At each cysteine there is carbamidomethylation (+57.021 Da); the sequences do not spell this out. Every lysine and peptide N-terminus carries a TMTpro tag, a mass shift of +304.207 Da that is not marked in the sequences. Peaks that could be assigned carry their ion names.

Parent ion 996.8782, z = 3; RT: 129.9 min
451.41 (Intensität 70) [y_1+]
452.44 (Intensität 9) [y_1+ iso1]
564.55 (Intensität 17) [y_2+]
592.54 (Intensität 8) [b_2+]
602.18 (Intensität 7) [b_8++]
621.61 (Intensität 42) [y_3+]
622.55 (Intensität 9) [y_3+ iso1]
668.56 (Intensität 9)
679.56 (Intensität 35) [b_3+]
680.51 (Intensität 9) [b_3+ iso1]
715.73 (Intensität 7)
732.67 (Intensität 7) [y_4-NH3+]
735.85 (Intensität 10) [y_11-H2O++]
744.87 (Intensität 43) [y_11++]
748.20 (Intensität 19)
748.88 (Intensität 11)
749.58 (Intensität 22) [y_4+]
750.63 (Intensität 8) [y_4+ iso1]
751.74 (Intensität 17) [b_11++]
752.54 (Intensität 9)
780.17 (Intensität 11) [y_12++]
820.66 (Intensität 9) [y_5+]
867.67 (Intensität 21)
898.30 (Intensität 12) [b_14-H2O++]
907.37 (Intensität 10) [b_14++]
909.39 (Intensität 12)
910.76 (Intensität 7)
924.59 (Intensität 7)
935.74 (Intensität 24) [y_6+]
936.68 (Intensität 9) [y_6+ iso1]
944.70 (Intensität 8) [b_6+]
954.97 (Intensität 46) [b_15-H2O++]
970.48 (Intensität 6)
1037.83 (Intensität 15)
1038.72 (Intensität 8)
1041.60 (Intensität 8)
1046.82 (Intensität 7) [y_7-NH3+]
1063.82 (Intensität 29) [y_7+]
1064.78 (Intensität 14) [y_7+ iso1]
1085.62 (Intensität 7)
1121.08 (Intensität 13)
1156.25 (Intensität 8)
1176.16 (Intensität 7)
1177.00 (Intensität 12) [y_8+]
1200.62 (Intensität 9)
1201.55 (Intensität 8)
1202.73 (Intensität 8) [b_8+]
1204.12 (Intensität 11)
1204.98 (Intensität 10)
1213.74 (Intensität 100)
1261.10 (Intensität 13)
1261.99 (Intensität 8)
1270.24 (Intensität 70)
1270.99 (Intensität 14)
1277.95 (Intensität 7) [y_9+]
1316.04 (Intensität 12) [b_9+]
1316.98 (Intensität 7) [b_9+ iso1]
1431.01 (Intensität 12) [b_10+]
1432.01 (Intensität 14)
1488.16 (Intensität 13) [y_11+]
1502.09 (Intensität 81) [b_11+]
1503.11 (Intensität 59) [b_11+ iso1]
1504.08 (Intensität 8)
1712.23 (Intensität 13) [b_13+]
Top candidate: TWSPPAEELDAPLTLQDAQGLK - 99%
Calculated monoisotopic mass: 2987.6101 Da; Bonds covered: 16 of 21; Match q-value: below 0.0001; Source protein: Fanconi anemia group G protein (FANCG, O15287); Species: Homo sapiens; Measured neutral mass: 2987.613 Da; Stretches of unproven order: T1-W2, P4-A6, P12-L13

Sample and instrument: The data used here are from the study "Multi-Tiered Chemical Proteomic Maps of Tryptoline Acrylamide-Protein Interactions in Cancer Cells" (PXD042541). Material from Homo sapiens was analysed. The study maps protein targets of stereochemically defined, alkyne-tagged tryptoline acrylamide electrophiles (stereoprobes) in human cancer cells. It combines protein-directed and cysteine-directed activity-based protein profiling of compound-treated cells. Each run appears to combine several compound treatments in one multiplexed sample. Conditions of this sample: strain: Ramos; material: cells. enzyme=trypsin. Fragmentation: CID. Fragments were measured at unit resolution, so match them within 0.5 m/z.